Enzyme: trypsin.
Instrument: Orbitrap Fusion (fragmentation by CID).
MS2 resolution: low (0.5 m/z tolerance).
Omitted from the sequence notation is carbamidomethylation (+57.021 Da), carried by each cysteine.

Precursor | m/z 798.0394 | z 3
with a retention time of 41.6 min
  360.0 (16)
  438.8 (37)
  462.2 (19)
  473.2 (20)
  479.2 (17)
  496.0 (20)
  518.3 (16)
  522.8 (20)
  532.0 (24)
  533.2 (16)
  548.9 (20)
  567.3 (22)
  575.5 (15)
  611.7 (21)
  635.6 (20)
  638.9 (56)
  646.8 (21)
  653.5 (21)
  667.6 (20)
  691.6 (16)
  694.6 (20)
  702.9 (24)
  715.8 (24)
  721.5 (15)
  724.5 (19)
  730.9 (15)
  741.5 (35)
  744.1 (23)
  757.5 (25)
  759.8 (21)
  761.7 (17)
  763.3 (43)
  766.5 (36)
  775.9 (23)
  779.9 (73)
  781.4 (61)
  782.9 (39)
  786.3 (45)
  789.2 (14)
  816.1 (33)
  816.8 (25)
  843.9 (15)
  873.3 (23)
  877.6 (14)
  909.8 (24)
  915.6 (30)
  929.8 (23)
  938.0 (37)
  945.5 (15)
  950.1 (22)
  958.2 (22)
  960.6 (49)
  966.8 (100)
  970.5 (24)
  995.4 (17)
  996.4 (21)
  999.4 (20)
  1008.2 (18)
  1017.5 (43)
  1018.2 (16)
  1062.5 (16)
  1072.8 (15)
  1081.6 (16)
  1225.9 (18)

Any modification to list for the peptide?
No.

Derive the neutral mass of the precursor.
The m/z less the proton mass (1.00728), all multiplied by 3, is 2391.096 Da.

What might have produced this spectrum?
DDETGEDLIQREDDKEETVR, 99%

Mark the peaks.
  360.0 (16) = b3
  438.8 (37) = y7++
  462.2 (19) = unknown
  473.2 (20) = unknown
  479.2 (17) = unknown
  496.0 (20) = unknown
  518.3 (16) = b5
  522.8 (20) = unknown
  532.0 (24) = unknown
  533.2 (16) = unknown
  548.9 (20) = unknown
  567.3 (22) = unknown
  575.5 (15) = unknown
  611.7 (21) = unknown
  635.6 (20) = unknown
  638.9 (56) = y10++
  646.8 (21) = unknown
  653.5 (21) = unknown
  667.6 (20) = unknown
  691.6 (16) = unknown
  694.6 (20) = unknown
  702.9 (24) = y11++
  715.8 (24) = unknown
  721.5 (15) = y18+++
  724.5 (19) = unknown
  730.9 (15) = unknown
  741.5 (35) = unknown
  744.1 (23) = b7-H2O
  757.5 (25) = unknown
  759.8 (21) = y12++ or y19+++
  761.7 (17) = unknown
  763.3 (43) = unknown
  766.5 (36) = unknown
  775.9 (23) = unknown
  779.9 (73) = unknown
  781.4 (61) = unknown
  782.9 (39) = unknown
  786.3 (45) = unknown
  789.2 (14) = unknown
  816.1 (33) = y13++
  816.8 (25) = b14++
  843.9 (15) = unknown
  873.3 (23) = y14++
  877.6 (14) = unknown
  909.8 (24) = unknown
  915.6 (30) = unknown
  929.8 (23) = unknown
  938.0 (37) = y15++
  945.5 (15) = unknown
  950.1 (22) = unknown
  958.2 (22) = unknown
  960.6 (49) = unknown
  966.8 (100) = y16++
  970.5 (24) = b9-H2O
  995.4 (17) = unknown
  996.4 (21) = unknown
  999.4 (20) = unknown
  1008.2 (18) = unknown
  1017.5 (43) = y17++
  1018.2 (16) = unknown
  1062.5 (16) = unknown
  1072.8 (15) = unknown
  1081.6 (16) = y18++
  1225.9 (18) = unknown